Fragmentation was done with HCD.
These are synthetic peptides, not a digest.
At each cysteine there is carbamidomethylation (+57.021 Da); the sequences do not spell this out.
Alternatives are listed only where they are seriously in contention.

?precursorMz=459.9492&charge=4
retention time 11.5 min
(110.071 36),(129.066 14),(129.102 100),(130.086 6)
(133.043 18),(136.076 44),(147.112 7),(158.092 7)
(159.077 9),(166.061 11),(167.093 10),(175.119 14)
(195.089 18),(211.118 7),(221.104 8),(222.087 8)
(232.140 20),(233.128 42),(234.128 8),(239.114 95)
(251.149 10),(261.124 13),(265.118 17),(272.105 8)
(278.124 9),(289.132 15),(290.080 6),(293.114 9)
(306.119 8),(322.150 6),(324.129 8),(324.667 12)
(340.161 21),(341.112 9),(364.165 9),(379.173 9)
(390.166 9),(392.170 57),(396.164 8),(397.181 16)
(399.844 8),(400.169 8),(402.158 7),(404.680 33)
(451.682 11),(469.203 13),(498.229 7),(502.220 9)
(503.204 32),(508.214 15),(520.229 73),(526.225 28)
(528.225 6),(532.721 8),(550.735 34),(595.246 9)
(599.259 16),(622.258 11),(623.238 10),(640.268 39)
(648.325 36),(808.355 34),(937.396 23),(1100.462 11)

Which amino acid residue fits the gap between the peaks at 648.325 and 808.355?
The separation is 160.030, consistent with cysteine (C) with carbamidomethylation at residue mass 160.031.

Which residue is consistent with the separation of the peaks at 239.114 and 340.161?
A gap of 101.047 fits threonine (T), residue mass 101.048.

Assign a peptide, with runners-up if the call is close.
THTGENPYECKQCGR (99%)

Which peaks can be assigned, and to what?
[(175.119, "y1"), (232.140, "y2"), (392.170, "y3"), (520.229, "y4"), (648.325, "y5"), (324.667, "y5++"), (808.355, "y6"), (404.680, "y6++"), (937.396, "y7"), (469.203, "y7++"), (1100.462, "y8"), (550.735, "y8++"), (599.259, "y9++"), (399.844, "y9+++"), (239.114, "b2"), (340.161, "b3"), (397.181, "b4"), (526.225, "b5"), (640.268, "b6"), (158.092, "y1-NH3"), (502.220, "y4-H2O"), (503.204, "y4-NH3"), (396.164, "y6-NH3++"), (221.104, "b2-H2O"), (322.150, "b3-H2O"), (379.173, "b4-H2O"), (508.214, "b5-H2O"), (622.258, "b6-H2O"), (623.238, "b6-NH3"), (211.118, "a2"), (498.229, "a5"), (159.077, "int(TG)"), (233.128, "int(PY-CO)"), (261.124, "int(PY)"), (265.118, "int(YE-CO)"), (289.132, "int(CK)"), (290.080, "int(EC)"), (293.114, "int(YE)"), (390.166, "int(PYE)"), (110.071, "imm(H)"), (133.043, "imm(C(cam))"), (136.076, "imm(Y)")]

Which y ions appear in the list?
y1, y2, y3, y4, y5, y6, y7, y8 and y9.

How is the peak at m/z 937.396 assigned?
That peak, m/z 937.396, is y7: the last 7 residues (ECKQCGR), charge 1+.

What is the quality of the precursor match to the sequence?
The mass error is -0.1 ppm, as the calculated m/z is 459.9493.

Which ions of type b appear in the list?
b2, b3, b4, b5 and b6.